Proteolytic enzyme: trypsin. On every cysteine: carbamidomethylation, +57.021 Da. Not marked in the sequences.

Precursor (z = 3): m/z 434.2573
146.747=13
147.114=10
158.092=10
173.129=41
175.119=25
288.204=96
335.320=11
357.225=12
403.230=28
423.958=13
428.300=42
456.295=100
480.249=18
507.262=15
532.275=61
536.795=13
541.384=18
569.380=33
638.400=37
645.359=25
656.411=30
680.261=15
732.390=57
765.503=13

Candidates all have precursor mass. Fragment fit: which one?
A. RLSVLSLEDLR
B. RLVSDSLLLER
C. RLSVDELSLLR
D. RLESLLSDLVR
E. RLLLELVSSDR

A (RLSVLSLEDLR). b and y ions with a match: 10 for A, 2 for B, 4 for C, 1 for D and 1 for E.

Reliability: 99%
Ion assignments:
* 456.295 = b_4
* 288.204 = y_2
* 532.275 = y_4
* 732.390 = y_6
* 428.300 = a_4
* 638.400 = b_6-H2O
* 569.380 = b_5
* 656.411 = b_6
* 403.230 = y_3
* 645.359 = y_5
* 175.119 = y_1
* 541.384 = a_5
* 357.225 = b_3
* 158.092 = y_1-NH3